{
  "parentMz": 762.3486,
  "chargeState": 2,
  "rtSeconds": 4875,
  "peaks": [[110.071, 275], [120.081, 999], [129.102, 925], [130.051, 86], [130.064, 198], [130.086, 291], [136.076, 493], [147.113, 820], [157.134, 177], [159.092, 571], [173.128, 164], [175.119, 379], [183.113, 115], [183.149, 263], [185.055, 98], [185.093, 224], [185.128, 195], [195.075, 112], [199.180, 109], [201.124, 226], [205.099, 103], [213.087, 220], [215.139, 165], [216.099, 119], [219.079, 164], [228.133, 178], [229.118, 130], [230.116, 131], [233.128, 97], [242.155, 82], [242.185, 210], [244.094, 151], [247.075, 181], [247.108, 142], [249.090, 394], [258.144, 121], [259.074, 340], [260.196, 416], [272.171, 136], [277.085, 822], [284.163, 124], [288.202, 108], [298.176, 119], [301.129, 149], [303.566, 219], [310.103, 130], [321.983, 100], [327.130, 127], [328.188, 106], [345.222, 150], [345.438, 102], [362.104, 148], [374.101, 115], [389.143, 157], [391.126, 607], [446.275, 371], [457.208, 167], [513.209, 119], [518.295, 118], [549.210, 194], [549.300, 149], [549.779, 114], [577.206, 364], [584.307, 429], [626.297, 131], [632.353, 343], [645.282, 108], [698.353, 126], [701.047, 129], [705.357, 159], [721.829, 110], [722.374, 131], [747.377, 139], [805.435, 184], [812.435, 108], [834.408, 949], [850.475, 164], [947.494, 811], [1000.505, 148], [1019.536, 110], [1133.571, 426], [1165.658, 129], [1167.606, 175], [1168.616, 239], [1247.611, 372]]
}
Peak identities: 834.408 = y6, 129.102 = y1-H2O, 277.085 = b2, 147.113 = y1, 947.494 = y7, 391.126 = b3, 159.092 = imm W, 1133.571 = y8, 260.196 = y2, 249.090 = a2, 1247.611 = y9, 446.275 = y3, 577.206 = b4, 632.353 = y4, 259.074 = b2-H2O, 130.086 = y1-NH3, 213.087 = b2-CH4SO, 242.185 = y2-H2O, 549.210 = a4, 389.143 = internal SDW, 747.377 = y5, 327.130 = b3-CH4SO, 513.209 = b4-CH4SO, 374.101 = b3-NH3
Possible peptides:
  M[Oxidation]ENWLSDWWLK (0.90)
Formula: C72H98N16O19S | Precursor error: -5.8 ppm | Explained intensity: 49% | Bond coverage: 9 of 10 | Protein: Carnitine O-acetyltransferase (CRAT, Q08DN5) | Protein's organism: Bos taurus | Measured neutral mass: 1522.683 Da | Order taken from the database: M1-E2

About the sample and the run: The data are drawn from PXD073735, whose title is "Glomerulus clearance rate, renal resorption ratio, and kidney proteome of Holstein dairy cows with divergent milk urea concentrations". Sample source (organism): Bos taurus. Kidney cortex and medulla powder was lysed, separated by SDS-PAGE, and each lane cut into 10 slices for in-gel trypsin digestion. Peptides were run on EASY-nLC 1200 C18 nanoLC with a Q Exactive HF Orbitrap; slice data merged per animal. Experimental condition: strain: German Holstein; material: kidney cortex and medulla; medium: total mixed ration, 15% crude protein. The protease used was trypsin. The data come from Q Exactive HF.